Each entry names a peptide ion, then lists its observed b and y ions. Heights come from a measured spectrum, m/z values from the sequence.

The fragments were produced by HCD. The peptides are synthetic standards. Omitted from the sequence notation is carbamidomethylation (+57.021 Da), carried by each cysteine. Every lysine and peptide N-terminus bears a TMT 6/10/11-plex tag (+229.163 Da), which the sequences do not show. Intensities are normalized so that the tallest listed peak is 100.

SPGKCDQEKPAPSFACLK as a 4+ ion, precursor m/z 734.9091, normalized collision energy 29
317.202  37% = b1
325.199  6% = y3^2
376.276  69% = y1
489.360  33% = y2
494.786  6% = b5^2
526.294  12% = y7^2
552.300  85% = b6^2
573.322  28% = b9^3
605.673  14% = b10^3
629.352  100% = b11^3
649.390  50% = y3
680.850  25% = b8^2
690.713  33% = b13^3
720.428  35% = y4
739.736  26% = b14^3
763.415  36% = b15^3
788.968  13% = y10^2
816.759  14% = b16^3
822.787  6% = y15^3
859.479  17% = b9^2
867.496  26% = y5
874.145  32% = y17^3
917.518  38% = y12^2
943.524  15% = b11^2
954.528  17% = y6
1035.567  7% = b13^2
1051.581  62% = y7
1103.592  8% = b6
1122.618  9% = y8
1144.619  9% = b15^2
1219.671  43% = y9

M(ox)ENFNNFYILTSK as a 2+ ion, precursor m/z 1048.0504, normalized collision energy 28
376.276  100% = y1
377.206  50% = b1
463.308  100% = y2
564.355  100% = y3
677.440  100% = y4
790.524  50% = y5

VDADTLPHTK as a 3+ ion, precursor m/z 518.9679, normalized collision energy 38
307.695  45% = y3^2
329.239  7% = b1
356.221  54% = y4^2
376.276  30% = y1
412.763  1% = y5^2
444.266  17% = b2
463.287  2% = y6^2
477.323  100% = y2
515.303  12% = b3
539.790  2% = b8^2
556.319  2% = y8^2
590.314  1% = b9^2
614.382  33% = y3
630.330  75% = b4
711.435  41% = y4
731.377  71% = b5
844.461  29% = b6